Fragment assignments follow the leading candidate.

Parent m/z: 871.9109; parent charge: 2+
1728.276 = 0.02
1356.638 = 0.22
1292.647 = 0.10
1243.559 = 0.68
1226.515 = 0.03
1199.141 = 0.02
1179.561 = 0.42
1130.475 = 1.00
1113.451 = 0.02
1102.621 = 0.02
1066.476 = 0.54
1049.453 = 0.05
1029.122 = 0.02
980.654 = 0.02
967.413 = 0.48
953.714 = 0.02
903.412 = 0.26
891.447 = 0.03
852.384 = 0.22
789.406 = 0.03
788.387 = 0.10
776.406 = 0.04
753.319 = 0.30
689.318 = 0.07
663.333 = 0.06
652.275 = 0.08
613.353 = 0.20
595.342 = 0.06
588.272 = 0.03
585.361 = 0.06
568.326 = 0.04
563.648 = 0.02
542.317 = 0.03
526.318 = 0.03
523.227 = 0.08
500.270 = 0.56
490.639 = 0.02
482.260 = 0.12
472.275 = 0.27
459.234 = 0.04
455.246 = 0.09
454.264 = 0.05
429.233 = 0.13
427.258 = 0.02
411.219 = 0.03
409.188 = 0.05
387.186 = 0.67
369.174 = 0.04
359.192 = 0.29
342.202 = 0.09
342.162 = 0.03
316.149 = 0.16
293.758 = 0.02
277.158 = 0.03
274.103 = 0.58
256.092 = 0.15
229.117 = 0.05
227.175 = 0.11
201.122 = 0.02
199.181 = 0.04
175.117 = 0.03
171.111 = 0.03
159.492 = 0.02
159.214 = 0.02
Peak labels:
175.117	y1
199.181	int. LL-CO
201.122	int. VT
227.175	int. LL
229.117	int. DL
256.092	b3-H2O
274.103	b3
316.149	int. SDL
342.202	int. DLL
359.192	a4
369.174	b4-H2O
387.186	b4
409.188	y3
429.233	int. SDLL
472.275	a5
482.260	b5-H2O
500.270	b5
523.227	y4
585.361	a6
588.272	y5-CH4SO
595.342	b6-H2O
613.353	b6
652.275	y5
689.318	y6-CH4SO
753.319	y6
788.387	y7-CH4SO
852.384	y7
891.447	b8
903.412	y8-CH4SO
967.413	y8
1066.476	y9-CH4SO
1113.451	y9-NH3
1130.475	y9
1179.561	y10-CH4SO
1243.559	y10
1292.647	y11-CH4SO
1356.638	y11
Assignment: ASDLLLYDVTENSM[Oxidation]R
Estimated probability: 90%
Mods: oxidation on M14; Monoisotopic mass: 1741.8193 Da; Explained intensity: 91%; Cleavages seen: 11 of 14; Protein match: Collagen alpha-1(XIV) chain (COL14A1, Q05707); Species: Homo sapiens

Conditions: Sample organism: Homo sapiens. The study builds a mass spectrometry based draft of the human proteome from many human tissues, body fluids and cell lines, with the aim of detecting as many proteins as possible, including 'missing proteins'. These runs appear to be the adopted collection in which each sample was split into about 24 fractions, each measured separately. Dissociation method: HCD.